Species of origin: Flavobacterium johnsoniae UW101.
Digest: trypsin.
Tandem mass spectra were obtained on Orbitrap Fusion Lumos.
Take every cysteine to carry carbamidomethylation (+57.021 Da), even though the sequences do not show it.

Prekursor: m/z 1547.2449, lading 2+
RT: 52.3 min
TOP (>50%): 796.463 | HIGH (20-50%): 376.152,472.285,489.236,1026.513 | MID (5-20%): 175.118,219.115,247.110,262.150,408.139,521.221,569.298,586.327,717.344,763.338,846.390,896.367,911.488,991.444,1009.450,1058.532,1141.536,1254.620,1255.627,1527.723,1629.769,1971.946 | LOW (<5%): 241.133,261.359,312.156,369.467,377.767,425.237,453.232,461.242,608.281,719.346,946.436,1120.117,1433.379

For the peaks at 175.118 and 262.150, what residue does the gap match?
For a gap of 87.032, the match is serine (S), with residue mass 87.032.

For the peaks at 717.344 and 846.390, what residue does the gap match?
The gap comes to 129.046. The residue that fits is glutamate (E), residue mass 129.043.

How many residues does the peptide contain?
Residue count: 27.

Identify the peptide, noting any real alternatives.
M[+15.9949]VELLDEYIPFVTGSEIN[+0.9840]DDPLNPISR (prob. 99%)

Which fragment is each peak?
175.118 y1
219.115 a2
247.110 b2
262.150 y2
312.156 b3-CH4SO
376.152 b3
408.139 internal DEY
425.237 b4-CH4SO
461.242 a4
472.285 y4
489.236 b4
521.221 internal LDEY
569.298 y5-NH3
586.327 y5
717.344 b6
796.463 y7
846.390 b7
911.488 y8
991.444 b8-H2O
1009.450 b8
1026.513 y9
1058.532 b9-CH4SO
1141.536 y10
1254.620 y11
1255.627 y11 isotope
1527.723 y14
1971.946 y18

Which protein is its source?
Mg-chelatase subunit ChlI-like protein (Fjoh_4336, A5FBS5), residues 82 to 108.